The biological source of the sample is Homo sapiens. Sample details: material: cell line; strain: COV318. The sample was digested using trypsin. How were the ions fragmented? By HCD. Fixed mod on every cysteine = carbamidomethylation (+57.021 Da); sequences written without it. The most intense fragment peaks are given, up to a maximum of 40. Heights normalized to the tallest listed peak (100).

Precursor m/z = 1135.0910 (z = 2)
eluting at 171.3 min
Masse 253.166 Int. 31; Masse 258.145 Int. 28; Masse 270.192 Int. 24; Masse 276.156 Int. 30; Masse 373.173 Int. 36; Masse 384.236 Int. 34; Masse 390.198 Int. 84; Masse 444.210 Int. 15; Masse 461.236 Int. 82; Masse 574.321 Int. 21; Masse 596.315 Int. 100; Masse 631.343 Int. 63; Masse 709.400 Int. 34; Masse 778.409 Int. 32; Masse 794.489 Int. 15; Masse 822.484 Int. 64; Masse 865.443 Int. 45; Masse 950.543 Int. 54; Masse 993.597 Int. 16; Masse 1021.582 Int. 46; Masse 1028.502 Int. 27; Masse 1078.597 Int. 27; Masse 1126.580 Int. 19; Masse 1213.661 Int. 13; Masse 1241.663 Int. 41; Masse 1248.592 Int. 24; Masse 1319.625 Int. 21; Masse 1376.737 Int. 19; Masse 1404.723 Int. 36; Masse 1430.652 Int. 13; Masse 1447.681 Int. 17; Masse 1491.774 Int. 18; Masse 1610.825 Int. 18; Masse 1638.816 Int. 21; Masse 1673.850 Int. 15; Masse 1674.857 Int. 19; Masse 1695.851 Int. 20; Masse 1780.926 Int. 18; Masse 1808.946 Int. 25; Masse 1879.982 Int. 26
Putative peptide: LRNPDLIQAGYYSFGLANEK
How sure: 99%
PTMs: none; Formula: C103H157N27O31; Calculated mass: 2268.1539 Da; Explained intensity: 97%; Bond coverage: 16 of 19; From protein: NACHT, LRR and PYD domains-containing protein 2 (NLRP2, Q9NX02); Organism: Homo sapiens; Observed mass: 2268.167 Da
Marked peaks:
Masse 253.166 Int. 31 <b2-NH3>; Masse 258.145 Int. 28 <y2-H2O>; Masse 270.192 Int. 24 <b2>; Masse 276.156 Int. 30 <y2>; Masse 373.173 Int. 36 <y3-NH3>; Masse 384.236 Int. 34 <b3>; Masse 390.198 Int. 84 <y3>; Masse 444.210 Int. 15 <y4-NH3>; Masse 461.236 Int. 82 <y4>; Masse 574.321 Int. 21 <y5>; Masse 596.315 Int. 100 <b5>; Masse 631.343 Int. 63 <y6>; Masse 709.400 Int. 34 <b6>; Masse 778.409 Int. 32 <y7>; Masse 794.489 Int. 15 <a7>; Masse 822.484 Int. 64 <b7>; Masse 865.443 Int. 45 <y8>; Masse 950.543 Int. 54 <b8>; Masse 993.597 Int. 16 <?>; Masse 1021.582 Int. 46 <b9>; Masse 1028.502 Int. 27 <y9>; Masse 1078.597 Int. 27 <b10>; Masse 1126.580 Int. 19 <parent-NH3++>; Masse 1213.661 Int. 13 <a11>; Masse 1241.663 Int. 41 <b11>; Masse 1248.592 Int. 24 <y11>; Masse 1319.625 Int. 21 <y12>; Masse 1376.737 Int. 19 <a12>; Masse 1404.723 Int. 36 <b12>; Masse 1430.652 Int. 13 <y13-NH3>; Masse 1447.681 Int. 17 <y13>; Masse 1491.774 Int. 18 <b13>; Masse 1610.825 Int. 18 <a14>; Masse 1638.816 Int. 21 <b14>; Masse 1673.850 Int. 15 <y15>; Masse 1674.857 Int. 19 <y15 M+1>; Masse 1695.851 Int. 20 <b15>; Masse 1780.926 Int. 18 <?>; Masse 1808.946 Int. 25 <b16>; Masse 1879.982 Int. 26 <b17>